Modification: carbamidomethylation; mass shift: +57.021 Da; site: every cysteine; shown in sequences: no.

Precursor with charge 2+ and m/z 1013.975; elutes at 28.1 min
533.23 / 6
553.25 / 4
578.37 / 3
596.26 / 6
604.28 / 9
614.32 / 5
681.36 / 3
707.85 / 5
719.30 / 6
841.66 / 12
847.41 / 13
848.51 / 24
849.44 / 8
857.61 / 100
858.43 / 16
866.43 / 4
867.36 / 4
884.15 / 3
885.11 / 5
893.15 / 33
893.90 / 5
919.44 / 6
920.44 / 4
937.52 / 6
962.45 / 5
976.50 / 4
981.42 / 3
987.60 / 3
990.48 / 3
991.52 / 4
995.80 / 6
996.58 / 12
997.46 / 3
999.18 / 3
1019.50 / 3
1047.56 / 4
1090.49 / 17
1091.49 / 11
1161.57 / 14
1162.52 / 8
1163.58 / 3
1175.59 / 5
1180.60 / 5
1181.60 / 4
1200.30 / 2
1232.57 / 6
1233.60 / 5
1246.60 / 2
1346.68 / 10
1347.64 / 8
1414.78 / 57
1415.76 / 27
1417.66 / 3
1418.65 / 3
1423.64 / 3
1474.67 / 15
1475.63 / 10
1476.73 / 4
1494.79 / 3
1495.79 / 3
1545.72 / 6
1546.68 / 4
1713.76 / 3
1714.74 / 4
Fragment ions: y5 = 533.23, y6 +A = 604.28, y7 +D = 719.30, y9 +GA = 847.41, y10 +D = 962.45, y11 +G = 1019.50, y12 +A = 1090.49, y13 +A = 1161.57, y14 +A = 1232.57, y15 +N = 1346.68, y16 +A = 1417.66, y17 +G = 1474.67, y18 +A = 1545.72, y20 +PA = 1713.76, y20++ = 857.61, y21++ +A = 893.15, b6 = 553.25, b8 +GA = 681.36, b10 +NA = 866.43, b11 +A = 937.52, b14 +AGD = 1180.60, b17 +GAD = 1423.64, b18 +A = 1494.79, b11-H2O = 919.44, b12-H2O = 990.48, b12-NH3 = 991.52, b13-H2O = 1047.56, b10-H2O or y20-H2O++ = 848.51, y12 13C = 1091.49, y13 13C = 1162.52, b14 13C = 1181.60, y14 13C = 1233.60, y15 13C = 1347.64, y16 13C = 1418.65, y17 13C = 1475.63, b18 13C = 1495.79, y18 13C = 1546.68
Top candidate: EIAPAAGANAAAGDGADAGTEAR
Estimated confidence: 0.99
Other contenders: n/a
Formula: C81H131N27O34
Calculated monoisotopic mass: 2025.9352 Da
From protein: BTB domain-containing protein (CHLRE_14g614500v5, A0A2K3CXK9)
Residues: 222-244
Species: Chlamydomonas reinhardtii
Observed mass: 2025.935 Da

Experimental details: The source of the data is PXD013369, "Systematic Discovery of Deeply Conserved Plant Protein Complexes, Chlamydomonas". The sample comes from Chlamydomonas reinhardtii. Sample conditions: run type: fraction series; material: whole cells; fraction: 50. Proteins were proteolysed with trypsin. Tandem mass spectra were obtained by CID. Fragment m/z values are accurate only to about 0.5.